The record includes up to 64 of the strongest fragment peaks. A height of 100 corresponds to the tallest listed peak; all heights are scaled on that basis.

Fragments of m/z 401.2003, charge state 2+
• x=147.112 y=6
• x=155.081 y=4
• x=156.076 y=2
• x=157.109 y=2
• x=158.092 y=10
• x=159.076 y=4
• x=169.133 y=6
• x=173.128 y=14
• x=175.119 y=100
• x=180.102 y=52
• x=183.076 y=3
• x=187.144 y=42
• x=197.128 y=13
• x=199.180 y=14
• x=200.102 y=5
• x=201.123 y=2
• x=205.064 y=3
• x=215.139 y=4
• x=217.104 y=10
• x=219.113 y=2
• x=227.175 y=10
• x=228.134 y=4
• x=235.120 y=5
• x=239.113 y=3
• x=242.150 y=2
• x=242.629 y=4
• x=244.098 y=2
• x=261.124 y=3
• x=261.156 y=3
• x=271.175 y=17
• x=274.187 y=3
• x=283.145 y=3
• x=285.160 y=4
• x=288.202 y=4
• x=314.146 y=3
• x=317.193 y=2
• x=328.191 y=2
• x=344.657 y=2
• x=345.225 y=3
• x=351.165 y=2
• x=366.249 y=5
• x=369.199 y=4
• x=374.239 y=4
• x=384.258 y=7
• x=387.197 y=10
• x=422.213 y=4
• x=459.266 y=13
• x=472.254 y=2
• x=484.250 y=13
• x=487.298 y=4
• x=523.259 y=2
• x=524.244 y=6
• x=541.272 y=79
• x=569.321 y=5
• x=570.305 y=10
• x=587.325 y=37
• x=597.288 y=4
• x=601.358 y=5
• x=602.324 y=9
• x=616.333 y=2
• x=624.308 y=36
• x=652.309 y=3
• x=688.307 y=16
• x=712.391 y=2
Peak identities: y1 +R (175.119), y3 +PD (387.197), y4 +P (484.250), y4(2+) (242.629), y5 +G (541.272), y6 +M[+15.9949] (688.307), y6(2+) (344.657), b2 +IM[+15.9949] (261.124), y1-H2O (157.109), y1-NH3 (158.092), y5-H2O (523.259), y5-NH3 (524.244), y6-CH4SO (624.308), b2-CH4SO (197.128), p-CH4SO(2+) (369.199)
Putative peptide: IM[+15.9949]GPPDR [99%]
Elemental formula: C33H56N10O11S | Cleavages seen: 5 of 6 | Source protein: Far upstream element-binding protein 2 (KHSRP, Q92945) | Organism: Homo sapiens | Observed mass: 800.386 Da | Stretches of unproven order: P5-D6

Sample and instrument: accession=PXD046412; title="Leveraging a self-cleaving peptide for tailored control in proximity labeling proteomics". The analysed material came from Homo sapiens. Sample details: material: cells; extract: streptavidin pull-down of biotinylated proteins. Enzymatic digestion was performed using trypsin. Acquired on Q Exactive HF. Peaks come from MaxQuant's processed lists, in which most multiply charged fragments are given as 1+.